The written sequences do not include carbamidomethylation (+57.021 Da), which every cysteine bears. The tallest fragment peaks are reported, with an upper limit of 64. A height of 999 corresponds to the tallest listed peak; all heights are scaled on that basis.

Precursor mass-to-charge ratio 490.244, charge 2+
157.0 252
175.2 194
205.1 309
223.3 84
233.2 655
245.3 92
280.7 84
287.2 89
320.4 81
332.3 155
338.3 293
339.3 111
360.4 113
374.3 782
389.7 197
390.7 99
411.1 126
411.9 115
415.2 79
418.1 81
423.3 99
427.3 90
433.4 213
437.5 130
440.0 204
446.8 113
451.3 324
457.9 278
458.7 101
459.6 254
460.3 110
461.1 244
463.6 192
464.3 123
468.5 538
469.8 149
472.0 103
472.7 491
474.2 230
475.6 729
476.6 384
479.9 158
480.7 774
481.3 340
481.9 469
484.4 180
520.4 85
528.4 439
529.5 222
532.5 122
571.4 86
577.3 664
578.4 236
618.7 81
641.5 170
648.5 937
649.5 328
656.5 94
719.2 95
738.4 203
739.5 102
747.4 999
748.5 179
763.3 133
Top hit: TMVAGCGKR
Assignment confidence: almost certain
Theoretical neutral mass: 978.4739 Da
Explained intensity: 39%
Source protein: CD151 antigen (Cd151, O35566)
Order taken from the database: G7-K8
Assigned peaks:
- 175.2: y1
- 360.4: y3
- 520.4: y4
- 577.3: y5
- 648.5: y6
- 747.4: y7
- 374.3: y7(2+)
- 440.0: y8(2+)
- 233.2: b2
- 332.3: b3
- 460.3: b5
- 205.1: a2
- 481.3: precursor-H2O(2+)
- 578.4: y5 isotope
- 649.5: y6 isotope
- 748.5: y7 isotope

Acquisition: In terms of species, the sample is from Mus musculus. Sample conditions: strain: 4T1; material: extracellular vesicles; treatment: paclitaxel; time: 72 h; medium: EV-depleted medium with 5% FBS. What were the spectra measured on? LTQ Orbitrap Elite. The fragment scans are low resolution (about ±0.5 m/z).